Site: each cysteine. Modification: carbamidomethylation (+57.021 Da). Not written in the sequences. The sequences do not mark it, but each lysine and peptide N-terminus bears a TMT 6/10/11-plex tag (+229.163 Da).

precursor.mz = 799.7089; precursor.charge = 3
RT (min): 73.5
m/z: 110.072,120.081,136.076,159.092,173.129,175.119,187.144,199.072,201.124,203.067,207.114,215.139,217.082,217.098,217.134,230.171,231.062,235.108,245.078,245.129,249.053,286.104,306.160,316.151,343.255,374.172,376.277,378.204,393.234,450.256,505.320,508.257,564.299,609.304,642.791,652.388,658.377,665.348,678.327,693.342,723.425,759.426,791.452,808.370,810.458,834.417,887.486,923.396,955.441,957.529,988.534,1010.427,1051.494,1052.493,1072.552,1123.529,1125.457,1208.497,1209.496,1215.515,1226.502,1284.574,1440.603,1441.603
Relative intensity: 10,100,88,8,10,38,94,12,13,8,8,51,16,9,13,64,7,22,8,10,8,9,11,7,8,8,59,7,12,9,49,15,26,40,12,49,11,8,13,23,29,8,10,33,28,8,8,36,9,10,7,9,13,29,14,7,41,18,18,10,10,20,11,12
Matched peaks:
120.081 → immonium F
136.076 → immonium Y
173.129 → internal-TV-28
199.072 → internal-DT-18
201.124 → internal-TV
203.067 → internal-DS
207.114 → internal-FS-28
217.082 → internal-DT
217.098 → internal-FS-18
230.171 → cleaved tag
231.062 → internal-DD
235.108 → internal-FS
245.078 → internal-ED
316.151 → internal-DTV
376.277 → y1
393.234 → b1
450.256 → b2
505.320 → y2
564.299 → b3
652.388 → y3
665.348 → a4
693.342 → b4
723.425 → y4
808.370 → b5
810.458 → y5
923.396 → b6
957.529 → y6
1010.427 → b7
1072.552 → y7
1125.457 → b8
1208.497 → b9-18
1209.496 → b9-18 iso1
1226.502 → b9
1440.603 → b11
1441.603 → b11 iso1
ID: YGNEDDSDTVDFSAFEK
Certainty: almost certain
PTMs: only the fixed ones | Molecular formula: C99[13C]8H155N21[15N]2O39 | Error: -0.5 ppm | Cleavages seen: 16 of 16 | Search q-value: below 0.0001 | From protein: J domain-containing protein CG6693 (CG6693, Q9VGR7) | Protein positions: 252-268 | Measured neutral mass: 2396.105 Da | Stretches of unproven order: none

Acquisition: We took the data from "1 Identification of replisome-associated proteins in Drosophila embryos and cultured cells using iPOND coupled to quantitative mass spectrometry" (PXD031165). The sample material stems from Drosophila melanogaster. Sample conditions: extract: iPOND streptavidin pull-down of EdU-labelled nascent chromatin; multiplexed conditions: EdU pulse and thymidine chase replicates. The proteins had been digested by trypsin. The method of fragmentation was HCD.